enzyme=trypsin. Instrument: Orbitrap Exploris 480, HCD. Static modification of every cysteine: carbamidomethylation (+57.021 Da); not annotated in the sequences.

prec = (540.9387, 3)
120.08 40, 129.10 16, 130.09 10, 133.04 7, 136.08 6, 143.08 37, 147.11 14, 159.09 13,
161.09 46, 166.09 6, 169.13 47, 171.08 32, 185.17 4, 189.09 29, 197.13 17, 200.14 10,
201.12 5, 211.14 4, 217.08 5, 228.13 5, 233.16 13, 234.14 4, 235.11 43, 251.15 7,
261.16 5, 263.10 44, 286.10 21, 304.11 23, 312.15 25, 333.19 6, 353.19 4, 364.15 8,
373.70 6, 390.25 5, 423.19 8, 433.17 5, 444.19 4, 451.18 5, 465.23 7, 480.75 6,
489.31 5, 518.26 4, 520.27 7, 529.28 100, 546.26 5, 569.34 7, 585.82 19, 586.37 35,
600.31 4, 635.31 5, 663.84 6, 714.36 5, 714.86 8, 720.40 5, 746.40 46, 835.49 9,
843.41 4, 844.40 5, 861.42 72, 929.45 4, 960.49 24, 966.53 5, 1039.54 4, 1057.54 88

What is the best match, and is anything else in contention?
STDFLPVDCPVRSK (firm, 99%)

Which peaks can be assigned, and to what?
F immonium: 120.08
y1-H2O: 129.10
y1-NH3: 130.09
C(cam) immonium: 133.04
y1: 147.11
a2: 161.09
internal PV-CO: 169.13
b2-H2O: 171.08
b2: 189.09
internal PV: 197.13
internal LP: 211.14
internal TD: 217.08
internal FL-CO: 233.16
y2: 234.14
internal DF-CO: 235.11
internal FL: 261.16
internal DF: 263.10
b3-H2O: 286.10
b3: 304.11
internal PVD: 312.15
internal TDF: 364.15
y6^2: 373.70
y3: 390.25
a4: 423.19
b4-H2O: 433.17
b4: 451.18
y8^2: 480.75
y4: 489.31
y9-H2O^2: 520.27
y9^2: 529.28
b5-H2O: 546.26
y5-NH3: 569.34
y10^2: 585.82
y5: 586.37
y6: 746.40
y7-H2O: 843.41
y7-NH3: 844.40
y7: 861.42
y8: 960.49
y9-H2O: 1039.54
y9: 1057.54

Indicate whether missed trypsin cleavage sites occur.
Total missed: 1 (after R12).

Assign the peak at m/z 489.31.
The peak at m/z 489.31 comes from y4, that is, the last 4 residues (VRSK), charge 1+.

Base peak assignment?
Peak m/z 529.28 -> y9^2: the last 9 residues (PVDCPVRSK), charge 2+.